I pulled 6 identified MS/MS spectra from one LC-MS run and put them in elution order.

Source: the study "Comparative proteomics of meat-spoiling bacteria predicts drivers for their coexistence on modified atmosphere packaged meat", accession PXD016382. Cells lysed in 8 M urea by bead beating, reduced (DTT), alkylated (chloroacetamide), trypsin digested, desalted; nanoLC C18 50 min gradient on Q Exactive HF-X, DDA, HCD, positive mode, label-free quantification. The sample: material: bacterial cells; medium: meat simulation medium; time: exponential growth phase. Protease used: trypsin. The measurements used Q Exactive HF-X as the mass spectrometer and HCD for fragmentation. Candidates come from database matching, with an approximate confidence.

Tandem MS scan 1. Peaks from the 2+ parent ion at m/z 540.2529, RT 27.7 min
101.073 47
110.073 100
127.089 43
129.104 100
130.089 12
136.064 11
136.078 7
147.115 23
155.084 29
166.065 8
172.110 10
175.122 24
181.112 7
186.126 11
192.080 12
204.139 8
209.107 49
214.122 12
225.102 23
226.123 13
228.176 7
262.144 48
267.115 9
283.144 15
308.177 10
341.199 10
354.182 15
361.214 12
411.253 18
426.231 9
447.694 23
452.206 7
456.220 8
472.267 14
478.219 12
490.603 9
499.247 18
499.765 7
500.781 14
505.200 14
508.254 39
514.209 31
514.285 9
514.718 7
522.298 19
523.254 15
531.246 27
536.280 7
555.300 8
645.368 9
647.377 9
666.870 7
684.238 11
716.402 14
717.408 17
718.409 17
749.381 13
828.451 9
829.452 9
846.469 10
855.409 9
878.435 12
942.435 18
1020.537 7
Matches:
- HSADFEM(ox)VK, 0.90
Elemental formula: C46H70N12O16S | Intensity explained: 18% | Source protein: Na+/H+ antiporter (nhaK, A0A1D2LCE9)
Assigned peaks: [(110.073, "immonium H"), (130.089, "y1-NH3"), (147.115, "y1"), (225.102, "b2"), (531.246, "precursor-H2O++"), (942.435, "y8")]

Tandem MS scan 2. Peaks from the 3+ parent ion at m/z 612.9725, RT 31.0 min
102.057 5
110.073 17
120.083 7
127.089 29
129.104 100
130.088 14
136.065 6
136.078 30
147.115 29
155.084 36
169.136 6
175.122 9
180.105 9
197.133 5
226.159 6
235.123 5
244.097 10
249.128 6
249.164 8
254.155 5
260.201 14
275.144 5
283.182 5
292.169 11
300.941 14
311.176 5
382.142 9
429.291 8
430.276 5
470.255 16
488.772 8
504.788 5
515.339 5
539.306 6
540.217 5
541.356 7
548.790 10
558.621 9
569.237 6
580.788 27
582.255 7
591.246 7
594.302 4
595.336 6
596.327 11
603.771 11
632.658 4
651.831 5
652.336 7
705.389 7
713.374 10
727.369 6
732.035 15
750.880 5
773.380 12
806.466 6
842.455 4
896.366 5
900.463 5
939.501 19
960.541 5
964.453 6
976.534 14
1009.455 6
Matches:
- YKNESFEPHNTTEIK, 0.90
Elemental formula: C81H121N21O28 | Intensity explained: 44% | Source protein: DUF871 domain-containing protein (CNY62_04550, A0A1D2LY42)
Assigned peaks: [(102.057, "immonium E"), (110.073, "immonium H"), (120.083, "immonium F"), (129.104, "y1-H2O"), (130.088, "y1-NH3"), (136.078, "immonium Y"), (147.115, "y1"), (260.201, "y2"), (275.144, "b2-NH3"), (292.169, "b2"), (470.255, "y8++"), (558.621, "y14+++"), (651.831, "y11++"), (652.336, "y11++ isotope"), (705.389, "y6"), (773.380, "y13++"), (842.455, "y7"), (939.501, "y8")]

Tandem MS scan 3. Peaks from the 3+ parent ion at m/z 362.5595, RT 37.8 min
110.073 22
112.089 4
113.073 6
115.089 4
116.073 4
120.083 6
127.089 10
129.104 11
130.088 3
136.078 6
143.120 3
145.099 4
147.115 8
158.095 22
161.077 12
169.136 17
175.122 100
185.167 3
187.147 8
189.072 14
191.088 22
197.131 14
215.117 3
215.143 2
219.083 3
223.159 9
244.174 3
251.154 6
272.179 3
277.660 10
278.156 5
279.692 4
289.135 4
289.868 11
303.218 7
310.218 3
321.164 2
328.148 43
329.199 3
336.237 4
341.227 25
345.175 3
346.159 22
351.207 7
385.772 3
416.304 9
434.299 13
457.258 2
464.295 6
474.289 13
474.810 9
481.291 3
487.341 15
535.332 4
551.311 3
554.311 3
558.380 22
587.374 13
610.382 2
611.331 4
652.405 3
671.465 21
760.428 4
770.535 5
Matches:
- M(ox)APVIAALKR, 0.99
Elemental formula: C48H88N14O12S | Intensity explained: 49%
Assigned peaks: [(112.089, "immonium R-NH3"), (158.095, "y1-NH3"), (175.122, "y1"), (191.088, "a2"), (219.083, "b2"), (244.174, "y4++"), (279.692, "y5++"), (289.868, "y8+++"), (303.218, "y2"), (310.218, "int. PVI"), (336.237, "y6++"), (341.227, "precursor-CH4SO+++"), (351.207, "b4-CH4SO"), (385.772, "y7++"), (416.304, "y3"), (434.299, "y8++"), (464.295, "b5-CH4SO"), (487.341, "y4"), (535.332, "b6-CH4SO"), (558.380, "y5"), (671.465, "y6"), (770.535, "y7")]

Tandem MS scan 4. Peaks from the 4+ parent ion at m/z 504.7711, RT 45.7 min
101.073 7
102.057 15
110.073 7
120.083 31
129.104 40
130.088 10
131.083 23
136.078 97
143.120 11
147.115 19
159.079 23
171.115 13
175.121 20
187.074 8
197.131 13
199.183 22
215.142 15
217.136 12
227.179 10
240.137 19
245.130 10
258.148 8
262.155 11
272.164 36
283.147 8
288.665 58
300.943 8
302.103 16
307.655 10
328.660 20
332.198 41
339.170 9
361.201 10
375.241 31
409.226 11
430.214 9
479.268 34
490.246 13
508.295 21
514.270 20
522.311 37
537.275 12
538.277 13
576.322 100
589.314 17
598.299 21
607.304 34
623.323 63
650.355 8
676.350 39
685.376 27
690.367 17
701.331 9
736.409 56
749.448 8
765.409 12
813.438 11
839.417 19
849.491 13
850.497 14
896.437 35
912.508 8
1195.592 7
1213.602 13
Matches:
- EKLQHLYDEGINPFGQK, 0.90
Elemental formula: C91H138N24O28 | Intensity explained: 50% | Source protein: Lysine--tRNA ligase (lysS, A0A291BXU3)
Assigned peaks: [(101.073, "immonium Q"), (102.057, "a1"), (110.073, "immonium H"), (120.083, "immonium F"), (129.104, "y1-H2O"), (130.088, "y1-NH3"), (136.078, "immonium Y"), (143.120, "int. GI-CO"), (147.115, "y1"), (171.115, "int. GI"), (187.074, "int. EG"), (217.136, "int. PF-CO"), (240.137, "y4++"), (245.130, "int. PF"), (258.148, "b2"), (288.665, "y5++"), (302.103, "int. DEG"), (332.198, "y3"), (430.214, "int. PFGQ"), (479.268, "y4"), (514.270, "b8++"), (576.322, "y5"), (598.299, "b10-H2O++"), (607.304, "b10++"), (690.367, "y6"), (749.448, "b6"), (912.508, "b7"), (1195.592, "b10-H2O"), (1213.602, "b10")]
Probably co-isolated: SAIIDVYAR, 2+, precursor 504.29. Ions: b2 159.079, y1 175.121, b3 272.164, y3 409.226, y4 508.295, y5 623.323, y6 736.409, y7 849.491

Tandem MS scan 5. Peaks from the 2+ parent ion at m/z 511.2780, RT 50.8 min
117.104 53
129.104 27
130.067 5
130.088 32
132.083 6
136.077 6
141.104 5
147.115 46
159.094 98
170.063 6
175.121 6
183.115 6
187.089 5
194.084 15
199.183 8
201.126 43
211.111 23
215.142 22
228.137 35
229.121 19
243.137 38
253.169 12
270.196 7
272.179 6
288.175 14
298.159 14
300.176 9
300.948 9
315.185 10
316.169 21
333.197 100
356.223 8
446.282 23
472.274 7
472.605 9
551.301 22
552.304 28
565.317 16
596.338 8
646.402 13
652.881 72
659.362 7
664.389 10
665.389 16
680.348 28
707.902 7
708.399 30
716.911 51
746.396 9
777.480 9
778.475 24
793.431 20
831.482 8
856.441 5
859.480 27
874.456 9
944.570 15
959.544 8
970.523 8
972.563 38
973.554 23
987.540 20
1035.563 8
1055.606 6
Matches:
- DLLDYVQR, 0.90
Elemental formula: C45H72N12O15 | Intensity explained: 12% | Source protein: DUF1149 domain-containing protein (BTBSAS_40093, A0A1D2KE80)
Assigned peaks: [(136.077, "immonium Y"), (175.121, "y1"), (201.126, "a2"), (211.111, "b2-H2O"), (229.121, "b2"), (565.317, "y4"), (680.348, "y5"), (793.431, "y6")]

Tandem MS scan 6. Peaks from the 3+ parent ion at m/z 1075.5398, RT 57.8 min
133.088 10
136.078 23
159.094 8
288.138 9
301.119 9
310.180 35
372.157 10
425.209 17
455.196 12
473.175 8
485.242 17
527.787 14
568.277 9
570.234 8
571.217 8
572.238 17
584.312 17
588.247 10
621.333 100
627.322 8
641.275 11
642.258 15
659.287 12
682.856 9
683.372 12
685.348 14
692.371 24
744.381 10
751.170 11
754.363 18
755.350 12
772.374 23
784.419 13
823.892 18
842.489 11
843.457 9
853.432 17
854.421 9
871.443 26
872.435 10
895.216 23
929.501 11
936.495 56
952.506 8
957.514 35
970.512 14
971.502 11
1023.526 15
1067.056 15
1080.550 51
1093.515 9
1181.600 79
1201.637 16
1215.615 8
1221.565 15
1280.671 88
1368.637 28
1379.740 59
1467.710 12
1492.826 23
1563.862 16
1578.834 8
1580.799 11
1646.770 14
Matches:
- RSESGVIIDPFYLTPDNQVFDAEHLM(ox)SK, 0.90
Elemental formula: C143H218N36O47S | Intensity explained: 13% | Source protein: Inosine-5'-monophosphate dehydrogenase (guaB, A0A1D2KFH5)
Assigned peaks: [(136.078, "immonium Y"), (527.787, "b10++"), (682.856, "b12++"), (823.892, "y14++"), (842.489, "b8"), (957.514, "b9"), (1093.515, "y9"), (1201.637, "b11"), (1578.834, "b14"), (1646.770, "y14")]